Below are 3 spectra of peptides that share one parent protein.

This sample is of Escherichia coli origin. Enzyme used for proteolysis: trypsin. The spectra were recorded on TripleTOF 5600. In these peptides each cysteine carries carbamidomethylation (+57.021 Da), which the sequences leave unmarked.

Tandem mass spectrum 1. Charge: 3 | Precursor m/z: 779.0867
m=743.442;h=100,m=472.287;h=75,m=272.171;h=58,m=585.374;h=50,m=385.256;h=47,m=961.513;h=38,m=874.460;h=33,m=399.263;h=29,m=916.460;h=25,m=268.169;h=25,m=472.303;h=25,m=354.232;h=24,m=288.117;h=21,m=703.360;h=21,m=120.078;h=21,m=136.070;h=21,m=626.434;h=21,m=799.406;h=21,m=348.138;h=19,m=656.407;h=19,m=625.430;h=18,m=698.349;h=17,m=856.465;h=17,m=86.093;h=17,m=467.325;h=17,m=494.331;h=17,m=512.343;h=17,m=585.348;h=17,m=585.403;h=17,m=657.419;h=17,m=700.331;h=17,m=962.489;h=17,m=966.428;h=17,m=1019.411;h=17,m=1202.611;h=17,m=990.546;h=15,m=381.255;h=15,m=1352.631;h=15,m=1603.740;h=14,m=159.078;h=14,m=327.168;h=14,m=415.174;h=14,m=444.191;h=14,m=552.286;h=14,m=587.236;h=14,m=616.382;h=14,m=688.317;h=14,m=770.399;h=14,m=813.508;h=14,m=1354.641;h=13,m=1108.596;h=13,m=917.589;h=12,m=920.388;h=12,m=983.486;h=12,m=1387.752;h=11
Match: ATLLLLGMGLDEFSMSAISIPR
Conf.: 99%
Peaks accounted for: 743.442 [y7] | 472.287 [y4] | 272.171 [y2] | 585.374 [y5] | 385.256 [y3] | 961.513 [y9] | 399.263 [b4] | 268.169 [b3-18] | 120.078 [immonium F] | 656.407 [y6] | 625.430 [b6] | 856.465 [y8-18] | 494.331 [b5-18] | 512.343 [b5] | 381.255 [b4-18] | 1352.631 [y12] | 1108.596 [y10]

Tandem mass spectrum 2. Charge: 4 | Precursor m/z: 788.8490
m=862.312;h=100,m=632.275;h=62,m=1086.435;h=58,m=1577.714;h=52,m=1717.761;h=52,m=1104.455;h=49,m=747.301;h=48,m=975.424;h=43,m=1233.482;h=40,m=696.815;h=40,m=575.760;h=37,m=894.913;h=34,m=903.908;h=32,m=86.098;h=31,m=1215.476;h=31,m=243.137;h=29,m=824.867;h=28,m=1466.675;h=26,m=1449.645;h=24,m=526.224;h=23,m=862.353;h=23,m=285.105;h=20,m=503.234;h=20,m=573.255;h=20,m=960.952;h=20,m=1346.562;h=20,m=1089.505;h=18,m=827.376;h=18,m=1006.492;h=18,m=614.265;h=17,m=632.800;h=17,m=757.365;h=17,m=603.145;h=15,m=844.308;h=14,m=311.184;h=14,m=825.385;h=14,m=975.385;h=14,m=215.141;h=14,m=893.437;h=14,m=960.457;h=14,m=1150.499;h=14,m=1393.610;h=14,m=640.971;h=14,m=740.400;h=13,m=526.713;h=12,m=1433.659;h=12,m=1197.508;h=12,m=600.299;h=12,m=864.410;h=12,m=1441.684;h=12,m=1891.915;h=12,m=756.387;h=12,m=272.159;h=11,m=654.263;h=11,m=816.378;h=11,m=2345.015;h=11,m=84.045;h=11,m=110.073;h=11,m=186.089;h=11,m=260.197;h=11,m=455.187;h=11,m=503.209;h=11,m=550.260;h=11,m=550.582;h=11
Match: HM(+15.99)TADAAAHEVIEGQASALEELDDEY(+79.97)LK
Conf.: 99%
Peaks accounted for: 862.312 [y6] | 632.275 [y4] | 1086.435 [y8-18] | 1577.714 [b15] | 1717.761 [b17-18] | 1104.455 [y8] | 747.301 [y5] | 975.424 [y7] | 1233.482 [y9] | 696.815 [b13(2+)] | 575.760 [b11(2+)] | 894.913 [b18-18(2+)] | 903.908 [b18(2+)] | 86.098 [immonium L/I] | 1215.476 [y9-18] | 243.137 [IE internal] | 824.867 [b16(2+)] | 1449.645 [b14] | 526.224 [b10(2+)] | 285.105 [b2] | 503.234 [y3] | 960.952 [b19(2+) M+1] | 1346.562 [y10] | 1089.505 [b21(2+)] | 614.265 [y4-18] | 844.308 [y6-18] | 215.141 [IE-28 internal] | 960.457 [b19(2+)] | 1150.499 [b11] | 816.378 [b16-17(2+)] | 84.045 [immonium E-18] | 110.073 [immonium H] | 186.089 [GQ internal] | 260.197 [y2] | 550.260 [b16(3+)]

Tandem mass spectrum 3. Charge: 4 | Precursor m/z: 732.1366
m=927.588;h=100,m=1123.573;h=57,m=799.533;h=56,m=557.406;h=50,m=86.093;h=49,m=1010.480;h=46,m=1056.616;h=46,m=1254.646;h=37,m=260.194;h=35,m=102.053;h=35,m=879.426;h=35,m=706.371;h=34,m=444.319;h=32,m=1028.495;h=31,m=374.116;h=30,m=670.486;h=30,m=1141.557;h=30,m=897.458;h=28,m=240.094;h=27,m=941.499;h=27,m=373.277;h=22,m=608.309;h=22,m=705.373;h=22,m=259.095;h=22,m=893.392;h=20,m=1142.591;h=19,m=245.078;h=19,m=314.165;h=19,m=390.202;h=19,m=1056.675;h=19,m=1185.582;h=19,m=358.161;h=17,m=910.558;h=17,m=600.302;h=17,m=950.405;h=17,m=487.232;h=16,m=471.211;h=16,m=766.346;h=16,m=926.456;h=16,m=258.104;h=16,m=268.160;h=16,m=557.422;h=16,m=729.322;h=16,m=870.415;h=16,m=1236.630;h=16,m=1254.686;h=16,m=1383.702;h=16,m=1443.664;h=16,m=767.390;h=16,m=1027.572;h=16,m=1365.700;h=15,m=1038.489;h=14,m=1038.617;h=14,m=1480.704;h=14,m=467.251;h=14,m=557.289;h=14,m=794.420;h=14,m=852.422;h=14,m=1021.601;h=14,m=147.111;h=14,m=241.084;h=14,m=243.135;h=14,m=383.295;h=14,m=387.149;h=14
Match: EAIFEGHIMLLEDEELEQEIIALIK
Conf.: 99%
Peaks accounted for: 927.588 [y8] | 1123.573 [b10-18] | 799.533 [y7] | 557.406 [y5] | 1010.480 [b9-18] | 1056.616 [y9] | 1254.646 [b11] | 260.194 [y2] | 879.426 [b8-18] | 444.319 [y4] | 1028.495 [b9] | 670.486 [y6] | 1141.557 [b10] | 897.458 [b8] | 373.277 [y3] | 259.095 [EE internal] | 245.078 [ED internal] | 390.202 [IFE internal] | 358.161 [LED internal] | 910.558 [y8-17] | 766.346 [b7-18] | 926.456 [b16-18(2+)] | 1236.630 [b11-18] | 1383.702 [b12] | 1365.700 [b12-18] | 1038.617 [y9-18] | 1480.704 [b13-18] | 147.111 [y1] | 241.084 [EE-18 internal] | 243.135 [LE internal] | 387.149 [EQE internal]

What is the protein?
Phosphoenolpyruvate-protein phosphotransferase (ptsI, P08839).

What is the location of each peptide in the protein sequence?
EAIFEGHIMLLEDEELEQEIIALIK (70-94), HMTADAAAHEVIEGQASALEELDDEYLK (97-124), ATLLLLGMGLDEFSMSAISIPR (511-532).

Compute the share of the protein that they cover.
Coverage: 75 of 575 residues, 13%.